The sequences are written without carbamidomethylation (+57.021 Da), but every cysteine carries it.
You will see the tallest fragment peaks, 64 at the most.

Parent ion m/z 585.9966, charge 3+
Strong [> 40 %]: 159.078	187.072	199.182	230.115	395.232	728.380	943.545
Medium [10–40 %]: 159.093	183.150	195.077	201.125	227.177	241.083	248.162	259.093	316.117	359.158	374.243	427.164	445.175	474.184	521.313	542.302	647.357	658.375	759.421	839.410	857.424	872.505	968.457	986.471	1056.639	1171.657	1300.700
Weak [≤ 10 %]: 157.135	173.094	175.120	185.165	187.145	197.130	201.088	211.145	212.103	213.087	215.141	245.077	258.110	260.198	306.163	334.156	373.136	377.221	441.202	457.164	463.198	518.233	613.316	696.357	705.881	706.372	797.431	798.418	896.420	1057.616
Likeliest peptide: LLTQEDIALTHFNLK
Assignment confidence: confident
Matched intensity: 34%
Backbone bonds with an ion: 11 of 14
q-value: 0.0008
Measured neutral mass: 1754.968 Da
Cleavage: one end was not made by the enzyme
Fragment ions:
ion	m/z
y2	260.198
y3	374.243
y4	521.313
y5	658.375
y6	759.421
y7	872.505
y8	943.545
y9	1056.639
y10	1171.657
y11	1300.700
b2	227.177
y12-H2O 2+	705.881
y12-NH3 2+	706.372
a2	199.182
TQE internal	359.158
QED internal	373.136
TQED internal	474.184

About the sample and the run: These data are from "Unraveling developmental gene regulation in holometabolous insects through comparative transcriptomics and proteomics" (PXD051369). Species of origin: Bombyx mori. Conditions of this sample: material: whole animal; time: egg, freshly laid (white); stage: egg. For digestion, trypsin was used. MS/MS on Orbitrap Exploris 480, fragmentation by HCD.